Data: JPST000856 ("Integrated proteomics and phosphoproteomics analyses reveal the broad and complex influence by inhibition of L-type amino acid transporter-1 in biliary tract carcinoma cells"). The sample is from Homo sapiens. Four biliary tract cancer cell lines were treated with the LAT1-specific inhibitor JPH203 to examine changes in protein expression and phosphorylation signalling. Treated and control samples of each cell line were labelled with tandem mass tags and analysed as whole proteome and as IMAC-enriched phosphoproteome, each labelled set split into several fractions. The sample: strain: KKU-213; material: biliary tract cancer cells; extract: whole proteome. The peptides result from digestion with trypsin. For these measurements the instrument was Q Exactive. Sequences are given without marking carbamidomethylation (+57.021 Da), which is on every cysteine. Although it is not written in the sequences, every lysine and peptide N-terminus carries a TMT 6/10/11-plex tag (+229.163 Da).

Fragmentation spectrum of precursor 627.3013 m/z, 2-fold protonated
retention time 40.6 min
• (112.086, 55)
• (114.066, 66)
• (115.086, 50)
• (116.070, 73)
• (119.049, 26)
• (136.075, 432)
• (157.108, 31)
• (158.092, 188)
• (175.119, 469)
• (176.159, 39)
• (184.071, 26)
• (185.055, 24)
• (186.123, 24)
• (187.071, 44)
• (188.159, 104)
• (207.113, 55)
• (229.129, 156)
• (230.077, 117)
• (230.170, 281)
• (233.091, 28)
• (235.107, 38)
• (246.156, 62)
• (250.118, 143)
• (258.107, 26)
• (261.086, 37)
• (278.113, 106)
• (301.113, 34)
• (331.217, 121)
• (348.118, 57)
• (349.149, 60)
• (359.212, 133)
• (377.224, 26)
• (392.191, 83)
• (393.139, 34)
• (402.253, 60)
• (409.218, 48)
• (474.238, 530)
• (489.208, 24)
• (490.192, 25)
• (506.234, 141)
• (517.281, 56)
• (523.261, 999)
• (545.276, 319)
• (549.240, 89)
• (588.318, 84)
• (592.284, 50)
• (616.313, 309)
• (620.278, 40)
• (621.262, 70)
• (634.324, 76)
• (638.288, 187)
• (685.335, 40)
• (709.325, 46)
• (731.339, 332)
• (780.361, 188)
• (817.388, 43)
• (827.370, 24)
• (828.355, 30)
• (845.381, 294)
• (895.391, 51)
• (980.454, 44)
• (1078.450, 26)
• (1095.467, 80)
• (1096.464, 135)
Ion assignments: 112.086 [immonium R-NH3]; 136.075 [immonium Y]; 157.108 [y1-H2O]; 158.092 [y1-NH3]; 175.119 [y1]; 187.071 [internal-DA]; 207.113 [internal-YA-CO]; 229.129 [y2-NH3]; 230.077 [internal-N[Deamidated]N]; 230.170 [cleaved tag]; 235.107 [internal-YA]; 246.156 [y2]; 250.118 [internal-NY-CO]; 258.107 [internal-DAA]; 278.113 [internal-NY]; 301.113 [internal-AN[Deamidated]N]; 331.217 [a1]; 349.149 [internal-NYA]; 359.212 [b1]; 392.191 [y3-NH3]; 393.139 [internal-N[Deamidated]NY]; 409.218 [y3]; 474.238 [b2]; 506.234 [y4-NH3]; 517.281 [a3]; 523.261 [y4]; 545.276 [b3]; 588.318 [a4]; 616.313 [b4]; 621.262 [y5-NH3]; 638.288 [y5]; 709.325 [y6]; 731.339 [b5]; 780.361 [y7]; 817.388 [a6]; 827.370 [b6-H2O]; 828.355 [b6-NH3]; 845.381 [b6]; 895.391 [y8]
Interpretation: EDAAN[Deamidated]NYAR
How sure: 99%
Modified residues: deamidation on N5
Precursor mass error: -0.5 ppm
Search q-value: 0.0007
Measured neutral mass: 1252.588 Da